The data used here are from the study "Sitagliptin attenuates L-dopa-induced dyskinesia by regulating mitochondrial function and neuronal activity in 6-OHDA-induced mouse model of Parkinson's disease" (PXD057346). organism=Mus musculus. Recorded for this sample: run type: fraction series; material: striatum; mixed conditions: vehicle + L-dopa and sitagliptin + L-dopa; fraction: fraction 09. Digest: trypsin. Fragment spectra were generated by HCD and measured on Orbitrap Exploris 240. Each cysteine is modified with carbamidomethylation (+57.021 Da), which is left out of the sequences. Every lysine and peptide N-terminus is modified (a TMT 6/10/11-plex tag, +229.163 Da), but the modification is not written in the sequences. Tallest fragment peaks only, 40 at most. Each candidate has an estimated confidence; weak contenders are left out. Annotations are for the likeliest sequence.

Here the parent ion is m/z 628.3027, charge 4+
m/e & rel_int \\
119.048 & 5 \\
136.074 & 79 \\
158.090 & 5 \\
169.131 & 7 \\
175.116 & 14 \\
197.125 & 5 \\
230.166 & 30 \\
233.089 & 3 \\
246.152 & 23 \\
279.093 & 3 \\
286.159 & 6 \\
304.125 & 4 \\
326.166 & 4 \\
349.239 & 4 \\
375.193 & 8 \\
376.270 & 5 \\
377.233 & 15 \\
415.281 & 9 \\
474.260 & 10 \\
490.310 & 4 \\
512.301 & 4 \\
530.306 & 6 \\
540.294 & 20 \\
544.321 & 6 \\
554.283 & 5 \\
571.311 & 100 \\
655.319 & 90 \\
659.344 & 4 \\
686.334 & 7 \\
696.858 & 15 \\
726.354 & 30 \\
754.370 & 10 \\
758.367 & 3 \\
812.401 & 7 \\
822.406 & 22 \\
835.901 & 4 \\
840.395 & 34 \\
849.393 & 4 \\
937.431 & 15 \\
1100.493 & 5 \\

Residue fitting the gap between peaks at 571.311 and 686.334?
The spacing of 115.023 matches aspartate (D), whose residue mass is 115.027.

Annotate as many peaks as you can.
136.074 is imm. Y, 158.090 is y1-NH3, 169.131 is PV-CO internal, 175.116 is y1, 197.125 is PV internal, 230.166 is whole tag, 246.152 is y2, 279.093 is YD internal, 286.159 is y5++, 326.166 is PVE internal, 349.239 is a1, 375.193 is y3, 377.233 is b1, 415.281 is GK internal, 474.260 is y4, 512.301 is a2, 530.306 is DGK internal, 540.294 is b2, 544.321 is GKE internal, 554.283 is y5-NH3, 571.311 is y5, 655.319 is b3, 659.344 is y9-H2O++, 686.334 is y6, 696.858 is y10++, 726.354 is b4, 754.370 is y11++, 758.367 is b9-NH3++, 812.401 is a5, 835.901 is y12++, 840.395 is b5, 849.393 is y7

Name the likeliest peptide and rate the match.
FYDANYDGKEYDPVEAR, very high

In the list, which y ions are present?
y1, y2, y3, y4, y5, y6, y7, y10, y11 and y12.

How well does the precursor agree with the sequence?
The expected m/z is 628.3115, making the error -13.9 ppm.

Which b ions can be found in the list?
b1, b2, b3, b4 and b5.